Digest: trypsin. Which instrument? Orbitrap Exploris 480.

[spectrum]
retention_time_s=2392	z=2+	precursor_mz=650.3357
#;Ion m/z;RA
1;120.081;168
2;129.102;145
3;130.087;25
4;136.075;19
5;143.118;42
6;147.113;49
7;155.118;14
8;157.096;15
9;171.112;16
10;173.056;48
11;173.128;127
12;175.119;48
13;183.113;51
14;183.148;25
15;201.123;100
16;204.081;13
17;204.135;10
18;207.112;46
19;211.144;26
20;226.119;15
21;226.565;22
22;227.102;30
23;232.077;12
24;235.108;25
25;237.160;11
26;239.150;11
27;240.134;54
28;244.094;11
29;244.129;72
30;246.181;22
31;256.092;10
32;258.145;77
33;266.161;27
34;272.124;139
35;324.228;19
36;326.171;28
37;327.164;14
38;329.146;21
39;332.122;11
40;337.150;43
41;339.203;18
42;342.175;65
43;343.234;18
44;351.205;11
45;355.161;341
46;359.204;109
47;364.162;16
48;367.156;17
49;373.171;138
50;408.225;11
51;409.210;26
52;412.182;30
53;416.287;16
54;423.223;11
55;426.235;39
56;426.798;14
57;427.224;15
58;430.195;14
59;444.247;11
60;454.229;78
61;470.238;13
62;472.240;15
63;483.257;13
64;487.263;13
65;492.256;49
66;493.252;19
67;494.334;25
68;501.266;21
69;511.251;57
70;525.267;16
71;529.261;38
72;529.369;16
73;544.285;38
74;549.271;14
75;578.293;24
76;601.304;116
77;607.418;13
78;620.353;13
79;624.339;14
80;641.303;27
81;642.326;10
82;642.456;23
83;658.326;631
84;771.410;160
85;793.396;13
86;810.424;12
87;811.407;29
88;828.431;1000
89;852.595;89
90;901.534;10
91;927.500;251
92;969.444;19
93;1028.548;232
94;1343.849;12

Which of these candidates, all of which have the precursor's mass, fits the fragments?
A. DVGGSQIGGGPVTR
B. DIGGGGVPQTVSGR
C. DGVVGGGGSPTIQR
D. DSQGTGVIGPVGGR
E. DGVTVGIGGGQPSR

DGVTVGIGGGQPSR, option E. b and y ions matched to peaks: 4 for A, 1 for B, 5 for C, 1 for D and 15 for E.

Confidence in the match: 99%
Explained peaks: 129.102 -> int(GV-CO) | 143.118 -> int(GI-CO) | 157.096 -> int(GV) | 171.112 -> int(GI) | 173.056 -> b2 | 173.128 -> int(VT-CO) | 175.119 -> y1 | 183.113 -> int(VT-H2O) | 201.123 -> int(VT) | 226.119 -> int(QP) | 240.134 -> int(GVT-H2O) | 244.129 -> a3 | 258.145 -> int(GVT) | 272.124 -> b3 | 342.175 -> y3-NH3 | 355.161 -> b4-H2O | 359.204 -> y3 | 373.171 -> b4 | 444.247 -> a5 | 454.229 -> b5-H2O | 470.238 -> y4-NH3 | 472.240 -> b5 | 487.263 -> y4 | 501.266 -> a6 | 511.251 -> b6-H2O | 529.261 -> b6 | 544.285 -> y5 | 601.304 -> y6 | 624.339 -> b7-H2O | 641.303 -> y7-NH3 | 658.326 -> y7 | 771.410 -> y8 | 810.424 -> y9-H2O | 811.407 -> y9-NH3 | 828.431 -> y9 | 927.500 -> y10 | 1028.548 -> y11
Another precursor seems to contribute: FSDQKPEHKPIILGIVK, 3+, precursor 650.38. Ions: 147.113 -> y1 | 235.108 -> b2 | 246.181 -> y2 | 416.287 -> y4 | 529.369 -> y5 | 642.456 -> y6 | 852.595 -> y8 | 969.444 -> b8